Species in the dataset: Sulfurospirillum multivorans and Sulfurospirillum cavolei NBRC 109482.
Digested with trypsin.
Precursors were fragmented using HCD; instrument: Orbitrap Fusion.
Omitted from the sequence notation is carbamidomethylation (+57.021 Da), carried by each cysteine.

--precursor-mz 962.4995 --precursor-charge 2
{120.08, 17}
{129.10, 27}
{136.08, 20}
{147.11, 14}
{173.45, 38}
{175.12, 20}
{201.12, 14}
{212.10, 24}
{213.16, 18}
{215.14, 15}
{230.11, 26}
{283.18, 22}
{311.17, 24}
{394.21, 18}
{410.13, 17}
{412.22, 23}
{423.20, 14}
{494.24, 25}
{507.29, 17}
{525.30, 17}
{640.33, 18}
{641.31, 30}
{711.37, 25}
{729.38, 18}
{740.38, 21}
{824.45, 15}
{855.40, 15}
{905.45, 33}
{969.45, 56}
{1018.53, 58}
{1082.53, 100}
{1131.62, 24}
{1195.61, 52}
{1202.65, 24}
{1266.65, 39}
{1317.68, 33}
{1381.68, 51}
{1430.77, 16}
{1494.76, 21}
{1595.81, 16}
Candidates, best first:
#1 AGTVTLDAILNDVFAM[Oxidation]TR, very high, 99%
Modifications: oxidation on M16; Elemental formula: C83H138N22O28S; Theoretical neutral mass: 1922.9772 Da; Error: +3.8 ppm; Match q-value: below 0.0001; Protein match: Protein translocase subunit SecA (secA, A0AA86DZV2); Residues: 56-73; Organism: Sulfurospirillum multivorans; Order not shown by the fragments: A1-T3, M16-T17
Fragment annotation: 175.12 y1, 423.20 y3, 494.24 y4, 641.31 y5, 740.38 y6, 855.40 y7, 969.45 y8, 1082.53 y9, 1195.61 y10, 1266.65 y11, 1381.68 y12, 1494.76 y13, 1595.81 y14, 230.11 b3, 729.38 b8, 1430.77 b14, 905.45 y8-CH4SO, 1018.53 y9-CH4SO, 1131.62 y10-CH4SO, 1202.65 y11-CH4SO, 1317.68 y12-CH4SO, 212.10 b3-H2O, 311.17 b4-H2O, 412.22 b5-H2O, 525.30 b6-H2O, 640.33 b7-H2O, 711.37 b8-H2O, 824.45 b9-H2O, 201.12 int(TV), 215.14 int(TL), 120.08 imm(F)